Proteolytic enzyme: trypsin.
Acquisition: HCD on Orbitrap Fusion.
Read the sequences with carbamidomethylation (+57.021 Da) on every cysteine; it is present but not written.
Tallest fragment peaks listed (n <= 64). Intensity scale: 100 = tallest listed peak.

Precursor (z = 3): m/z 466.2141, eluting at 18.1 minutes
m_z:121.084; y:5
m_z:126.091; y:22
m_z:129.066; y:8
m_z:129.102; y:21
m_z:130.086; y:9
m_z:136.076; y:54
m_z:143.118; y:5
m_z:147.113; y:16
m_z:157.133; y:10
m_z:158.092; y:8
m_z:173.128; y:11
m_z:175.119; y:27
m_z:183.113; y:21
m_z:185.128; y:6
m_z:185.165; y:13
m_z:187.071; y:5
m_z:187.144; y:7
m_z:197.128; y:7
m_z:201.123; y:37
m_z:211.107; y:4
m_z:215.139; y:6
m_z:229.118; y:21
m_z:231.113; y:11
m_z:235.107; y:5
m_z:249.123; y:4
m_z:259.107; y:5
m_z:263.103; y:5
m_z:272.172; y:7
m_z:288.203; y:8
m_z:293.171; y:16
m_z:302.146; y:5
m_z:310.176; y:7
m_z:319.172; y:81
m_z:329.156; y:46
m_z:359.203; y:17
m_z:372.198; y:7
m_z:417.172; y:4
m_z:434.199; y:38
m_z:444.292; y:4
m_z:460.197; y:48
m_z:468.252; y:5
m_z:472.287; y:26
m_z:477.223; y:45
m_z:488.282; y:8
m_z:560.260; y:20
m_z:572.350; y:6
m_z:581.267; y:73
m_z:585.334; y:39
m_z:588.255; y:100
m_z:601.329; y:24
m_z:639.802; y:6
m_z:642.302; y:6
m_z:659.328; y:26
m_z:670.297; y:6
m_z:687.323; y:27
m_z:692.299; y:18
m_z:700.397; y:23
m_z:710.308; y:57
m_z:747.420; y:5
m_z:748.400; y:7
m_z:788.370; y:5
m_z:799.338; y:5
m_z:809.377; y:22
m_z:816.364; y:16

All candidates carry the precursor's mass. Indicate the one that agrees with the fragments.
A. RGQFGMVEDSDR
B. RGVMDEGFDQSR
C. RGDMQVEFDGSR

Option C, RGDMQVEFDGSR. Matched b and y ions per candidate: 1 for A, 1 for B and 11 for C.

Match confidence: very high, 99%
Assignments: 158.09 = y1-NH3+; 175.12 = y1+; 201.12 = internal VE-CO; 211.11 = internal VE-H2O; 229.12 = internal VE; 235.11 = internal FD-CO; 263.10 = internal FD; 302.15 = y3-NH3+; 319.17 = y3+; 329.16 = b3+; 417.17 = y4-NH3+; 434.20 = y4+; 460.20 = b4+; 560.26 = a5+; 581.27 = y5+; 588.26 = b5+; 659.33 = a6+; 670.30 = b6-NH3+; 687.32 = b6+; 692.30 = y6-H2O+; 710.31 = y6+; 788.37 = a7+; 799.34 = b7-NH3+; 809.38 = y7+; 816.36 = b7+